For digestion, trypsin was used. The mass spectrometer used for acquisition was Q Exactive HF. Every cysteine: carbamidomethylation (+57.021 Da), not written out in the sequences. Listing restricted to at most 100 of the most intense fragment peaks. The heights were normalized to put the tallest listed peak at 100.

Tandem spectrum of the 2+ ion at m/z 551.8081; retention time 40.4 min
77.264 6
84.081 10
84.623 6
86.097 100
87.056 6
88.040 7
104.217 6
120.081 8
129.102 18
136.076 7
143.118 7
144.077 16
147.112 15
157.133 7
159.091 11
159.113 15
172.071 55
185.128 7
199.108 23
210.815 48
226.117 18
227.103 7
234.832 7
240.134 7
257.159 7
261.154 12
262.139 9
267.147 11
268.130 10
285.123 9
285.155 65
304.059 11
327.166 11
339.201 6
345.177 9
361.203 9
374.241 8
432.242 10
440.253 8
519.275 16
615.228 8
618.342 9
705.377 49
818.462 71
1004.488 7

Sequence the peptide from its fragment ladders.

At charge 2+, a precursor m/z of 551.8081 gives a neutral mass of 1101.602 Da.

Starting from water plus a proton (19.018), the y series reads from the C-terminus:
y1 147.112: +128.094 = K
y2 262.139: +115.027 = D
y3 361.203: +99.064 = V
y4 432.242: +71.039 = A
y5 519.275: +87.033 = S
y6 618.342: +99.067 = V
y7 705.377: +87.035 = S
y8 818.462: +113.085 = L/I
End of the y ladder to MH+: 284.15 = possibly F + H, or Q + R

b ions in order from the N-terminus, measured from a proton (1.007):
b2 172.071: +171.064 = possibly G + N
b3 285.155: +113.084 = L/I

Putting the steps together: [171.064]LLSVSAVDK. This is not a full sequence. Each L may be isoleucine.

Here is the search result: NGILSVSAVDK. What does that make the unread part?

Gap 171.064 -> NG (171.064)
Calculated mass 1101.603 Da; observed 1101.602 Da.

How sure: 99%
Peak annotations: 86.097: Imm-L/I, 818.462: y(8), 285.155: b(3), 172.071: b(2), 705.377: y(7), 129.102: y(1)-H2O, 519.275: y(5), 144.077: a(2), 147.112: y(1), 267.147: b(3)-H2O, 432.242: y(4), 84.081: Imm-K-NH3, 268.130: b(3)-NH3, 618.342: y(6), 361.203: y(3), 262.139: y(2), 345.177: internal SVSA, 257.159: a(3), 88.040: Imm-D, 87.056: a(1)